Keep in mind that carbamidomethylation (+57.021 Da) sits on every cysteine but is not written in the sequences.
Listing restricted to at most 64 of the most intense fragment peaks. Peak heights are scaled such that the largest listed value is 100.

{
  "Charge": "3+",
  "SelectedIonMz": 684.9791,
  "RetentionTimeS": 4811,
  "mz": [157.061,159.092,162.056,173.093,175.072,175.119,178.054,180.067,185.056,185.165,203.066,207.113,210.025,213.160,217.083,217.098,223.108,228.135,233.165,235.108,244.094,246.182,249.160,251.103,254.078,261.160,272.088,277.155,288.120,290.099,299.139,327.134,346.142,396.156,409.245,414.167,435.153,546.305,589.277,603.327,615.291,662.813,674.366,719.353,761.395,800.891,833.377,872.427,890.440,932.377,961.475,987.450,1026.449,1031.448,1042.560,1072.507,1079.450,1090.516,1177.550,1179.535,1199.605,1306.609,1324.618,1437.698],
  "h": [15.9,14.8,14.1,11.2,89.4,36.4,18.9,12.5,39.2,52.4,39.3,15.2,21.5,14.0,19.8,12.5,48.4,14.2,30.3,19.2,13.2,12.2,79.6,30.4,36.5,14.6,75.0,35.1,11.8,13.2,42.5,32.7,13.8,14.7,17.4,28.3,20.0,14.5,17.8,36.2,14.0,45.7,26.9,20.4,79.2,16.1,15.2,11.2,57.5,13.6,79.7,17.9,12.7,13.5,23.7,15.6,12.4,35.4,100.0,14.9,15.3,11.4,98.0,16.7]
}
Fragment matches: 1177.550 y11+, 1324.618 y12+, 175.072 a2+, 961.475 y9+, 249.160 internal YI-CO, 761.395 y7+, 272.088 b3-H2O+, 890.440 y8+, 223.108 internal SY-CO, 662.813 y12++, 299.139 internal YY-CO, 203.066 b2+, 185.056 b2-H2O+, 603.327 y5+, 1090.516 y10+, 277.155 internal YI, 327.134 internal YY, 251.103 internal SY, 233.165 internal IF-CO, 414.167 internal SYY, 674.366 y6+, 719.353 y13++, 435.153 b4-H2O+, 217.083 internal SE, 235.108 internal FS, 589.277 y11++, 409.245 y3+, 1437.698 y13+, 800.891 y14++, 1072.507 y10-H2O+, 207.113 internal FS-CO, 396.156 internal SYY-H2O, 261.160 internal IF, 546.305 y4+, 290.099 b3+, 217.098 internal FS-H2O, 246.182 y2+, 288.120 internal SEA, 1306.609 y12-H2O+, 872.427 y8-H2O+
Possible peptides: {"DSSYYIFSEAESAGHYVK": 0.99}
Modifications: none
Chemical formula: C93H129N21O32
Monoisotopic mass: 2051.9113 Da
Residues whose order the peaks leave open: D1-S2, V17-K18

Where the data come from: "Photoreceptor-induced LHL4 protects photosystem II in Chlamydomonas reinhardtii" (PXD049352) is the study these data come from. Sample origin: Chlamydomonas reinhardtii. Enzymatic digestion was performed using trypsin. Mass spectrometer: Orbitrap Exploris 480.